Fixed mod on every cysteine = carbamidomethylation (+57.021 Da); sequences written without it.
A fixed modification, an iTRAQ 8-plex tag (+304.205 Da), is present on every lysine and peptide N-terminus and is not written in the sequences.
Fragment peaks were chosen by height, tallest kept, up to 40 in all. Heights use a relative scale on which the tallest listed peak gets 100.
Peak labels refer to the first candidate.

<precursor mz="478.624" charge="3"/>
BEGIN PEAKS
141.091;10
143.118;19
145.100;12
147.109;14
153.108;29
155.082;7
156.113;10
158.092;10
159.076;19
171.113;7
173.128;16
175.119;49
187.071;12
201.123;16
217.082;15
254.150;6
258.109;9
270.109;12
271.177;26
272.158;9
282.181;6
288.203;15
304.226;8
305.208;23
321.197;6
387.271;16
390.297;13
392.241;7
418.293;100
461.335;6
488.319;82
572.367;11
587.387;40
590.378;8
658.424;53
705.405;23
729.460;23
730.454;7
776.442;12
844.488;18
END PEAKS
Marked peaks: 175.12: y1+, 288.20: y2+, 387.27: y3+, 488.32: y4+, 587.39: y5+, 658.42: y6+, 729.46: y7+, 844.49: y8+, 418.29: b1+, 590.38: b3+, 705.41: b4+, 776.44: b5+, 158.09: y1-NH3+, 271.18: y2-NH3+, 572.37: b3-H2O+, 390.30: a1+, 461.34: a2+, 143.12: int AV-CO, 159.08: int N[Deamidated]A-CO, 171.11: int AV, 173.13: int VT-CO, 187.07: int N[Deamidated]A, 201.12: int VT, 217.08: int TN[Deamidated], 254.15: int AVT-H2O, 258.11: int N[Deamidated]AA, 272.16: int AVT
Top candidate: LATN[Deamidated]AAVTVLR
Confidence: 0.99
Elemental formula: C56[13C]7H112N17[15N]O19
Monoisotopic mass: 1432.8556 Da
Intensity explained: 81%
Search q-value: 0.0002
Source protein: T-complex protein 1 subunit theta (CCT8, A0A452F2N4)
Measured neutral mass: 1432.850 Da
Order not fixed by the main ion series: A2-T3

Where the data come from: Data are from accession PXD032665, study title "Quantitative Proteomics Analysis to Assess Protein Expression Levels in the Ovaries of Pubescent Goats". Sampled organism(s): Capra hircus. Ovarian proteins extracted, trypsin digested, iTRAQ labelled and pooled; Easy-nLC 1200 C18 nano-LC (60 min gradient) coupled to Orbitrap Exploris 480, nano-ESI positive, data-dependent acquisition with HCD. The protease here was trypsin.